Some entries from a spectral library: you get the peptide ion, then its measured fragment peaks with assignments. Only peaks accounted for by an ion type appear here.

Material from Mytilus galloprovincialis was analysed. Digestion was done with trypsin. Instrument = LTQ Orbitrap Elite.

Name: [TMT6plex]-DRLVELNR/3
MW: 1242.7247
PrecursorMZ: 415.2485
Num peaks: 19
112.087 234 imm. R-17
158.092 187 y1-17
175.119 700 y1
230.170 321 cleaved tag
272.135 469 y2-17
289.162 222 y2
345.197 274 b1
402.246 528 y3
484.271 999 b2-17
501.297 365 b2
513.276 184 y4-18
531.288 931 y4
597.355 449 b3-17
630.356 578 y5
696.423 163 b4-17
743.441 354 y6
814.492 553 a5
842.490 813 b5
899.541 220 y7
Match probability: 99%

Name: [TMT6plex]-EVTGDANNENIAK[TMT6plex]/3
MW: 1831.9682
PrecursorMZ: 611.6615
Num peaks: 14
102.054 96 imm. E
230.170 772 cleaved tag
274.103 206 TGD internal
331.218 130 a1
359.212 269 b1
376.274 742 y1
447.312 655 y2
458.279 371 b2
559.327 203 b3
560.397 148 y3
616.351 154 b4
731.374 999 b5
802.414 492 b6
916.455 424 b7
Match probability: 99%

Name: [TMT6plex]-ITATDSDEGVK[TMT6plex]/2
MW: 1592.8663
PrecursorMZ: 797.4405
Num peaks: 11
230.170 999 cleaved tag
315.259 219 a1
343.254 164 b1
376.275 289 y1
444.302 117 b2
475.344 131 y2
515.338 51 b3
532.366 104 y3
661.408 117 y4
731.414 108 b5
863.460 62 y6
Match probability: 99%

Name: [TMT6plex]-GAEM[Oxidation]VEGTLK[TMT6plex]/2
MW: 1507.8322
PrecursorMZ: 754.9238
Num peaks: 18
230.170 999 cleaved tag
287.192 176 b1
330.233 226 a2
358.229 234 b2
376.276 405 y1
459.276 419 a3
487.271 427 b3
489.360 250 y2
570.308 269 b4-64
590.407 108 y3
647.429 305 y4
669.376 157 b5-64
776.470 251 y5
798.421 295 b6-64
855.441 104 b7-64
875.538 172 y6
956.486 172 b8-64
958.580 96 y7-64
Match probability: 99%

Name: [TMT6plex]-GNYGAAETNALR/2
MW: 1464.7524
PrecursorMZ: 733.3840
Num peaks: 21
136.075 126 imm. Y
158.093 209 y1-17
175.119 844 y1
230.170 999 cleaved tag
259.197 113 a1
271.176 112 y2-17
287.135 117 TNA internal
287.191 244 b1
359.239 116 y3
373.240 198 a2
401.233 256 b2
536.302 184 a3
564.297 186 b3
574.331 342 y5
621.322 362 b4
664.358 205 a5
692.356 802 b5
763.392 412 b6
864.442 131 a7
892.432 498 b7
902.466 289 y9
Match probability: 99%

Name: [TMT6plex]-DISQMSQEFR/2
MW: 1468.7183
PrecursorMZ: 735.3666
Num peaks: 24
101.071 135 imm. Q
104.053 109 imm. M
120.081 339 imm. F
158.092 226 y1-17
175.119 598 y1
230.170 548 cleaved tag
305.161 265 y2-17
322.187 605 y2
345.197 999 b1
347.138 112 SQM internal
430.286 221 a2
458.281 276 b2
527.302 113 b3-18
545.312 371 b3
645.376 210 a4
655.361 99 b4-18
673.371 767 b4
797.359 146 y6
804.412 270 b5
873.433 109 b6-18
891.445 196 b6
1012.449 319 y8
1125.533 584 y9
1469.724 234 precursor
Match probability: 99%